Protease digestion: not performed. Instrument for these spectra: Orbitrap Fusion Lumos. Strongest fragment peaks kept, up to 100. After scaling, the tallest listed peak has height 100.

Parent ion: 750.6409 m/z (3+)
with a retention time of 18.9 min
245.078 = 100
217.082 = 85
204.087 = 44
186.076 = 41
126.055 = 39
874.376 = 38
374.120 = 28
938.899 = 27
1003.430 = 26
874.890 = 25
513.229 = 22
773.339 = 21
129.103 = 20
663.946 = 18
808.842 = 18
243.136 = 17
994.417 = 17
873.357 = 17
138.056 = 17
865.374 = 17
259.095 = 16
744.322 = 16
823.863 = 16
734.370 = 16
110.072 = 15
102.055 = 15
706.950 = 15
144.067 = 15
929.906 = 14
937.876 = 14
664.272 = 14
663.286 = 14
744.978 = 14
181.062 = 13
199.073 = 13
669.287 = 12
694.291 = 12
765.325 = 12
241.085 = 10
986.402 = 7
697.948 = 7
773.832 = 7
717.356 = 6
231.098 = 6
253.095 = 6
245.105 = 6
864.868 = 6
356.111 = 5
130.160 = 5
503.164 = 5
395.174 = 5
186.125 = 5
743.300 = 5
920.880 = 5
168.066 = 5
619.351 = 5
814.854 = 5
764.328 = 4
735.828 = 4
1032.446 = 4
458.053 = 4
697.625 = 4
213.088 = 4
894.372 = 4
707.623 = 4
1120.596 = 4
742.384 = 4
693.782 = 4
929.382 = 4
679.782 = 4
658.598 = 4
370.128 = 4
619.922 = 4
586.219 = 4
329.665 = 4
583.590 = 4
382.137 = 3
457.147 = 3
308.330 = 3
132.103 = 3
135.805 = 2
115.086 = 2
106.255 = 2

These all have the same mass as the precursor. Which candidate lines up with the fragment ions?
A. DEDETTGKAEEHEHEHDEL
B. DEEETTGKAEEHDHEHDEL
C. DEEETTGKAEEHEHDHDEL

C, namely DEEETTGKAEEHEHDHDEL. Matches (b and y ions) = 5 for A, 12 for B and 14 for C.

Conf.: 0.99
Peak labels: 102.055 immonium E, 110.072 immonium H, 132.103 y1, 186.125 internal-GK, 213.088 internal-ET-H2O, 217.082 a2, 231.098 internal-ET, 241.085 internal-EE-H2O, 243.136 y2-H2O, 245.078 b2, 253.095 internal-HD, 259.095 internal-EE, 356.111 b3-H2O, 374.120 b3, 382.137 internal-EHD, 503.164 b4, 513.229 y4, 669.287 y17^3, 735.828 y12-H2O^2, 743.300 b13^2, 744.978 p-NH3^3, 764.328 y13-H2O^2, 765.325 y6, 773.339 y13^2, 814.854 y14-H2O^2, 823.863 y14^2, 865.374 y15-H2O^2, 873.357 b8-NH3, 874.376 y15^2, 894.372 y7, 929.906 y16-H2O^2, 937.876 b16^2, 938.899 y16^2, 986.402 b17-H2O^2, 994.417 y17-H2O^2, 1003.430 y17^2